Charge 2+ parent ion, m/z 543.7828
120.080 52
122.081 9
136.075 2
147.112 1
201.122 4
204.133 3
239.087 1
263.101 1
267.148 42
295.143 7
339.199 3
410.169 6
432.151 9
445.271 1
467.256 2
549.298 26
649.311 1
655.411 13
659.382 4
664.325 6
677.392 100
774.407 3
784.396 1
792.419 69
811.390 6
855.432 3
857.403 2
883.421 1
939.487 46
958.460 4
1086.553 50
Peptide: FFDPLGLAGK + a sodium ion in place of a proton (+21.982 Da) (site open)
Match probability: 90%
Ions assigned:
| m/z | ion |
|---|---|
| 120.080 | imm. F |
| 147.112 | y1 |
| 204.133 | y2 |
| 267.148 | a2 |
| 295.143 | b2 |
| 432.151 | b3 |
| 445.271 | y5 |
| 655.411 | y7 |
| 774.407 | y8-H2O |
| 792.419 | y8 |
| 855.432 | a8 |
| 883.421 | b8 |
| 939.487 | y9 |
| 1086.553 | precursor |

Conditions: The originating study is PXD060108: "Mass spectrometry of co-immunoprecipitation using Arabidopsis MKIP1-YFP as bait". Organism of origin: Arabidopsis thaliana. Sample details: strain: Col-0; extract: anti-YFP co-immunoprecipitate. Protease for the digest: trypsin. MS instrument: Q Exactive. Peaks come from MaxQuant's processed lists, in which most multiply charged fragments are given as 1+.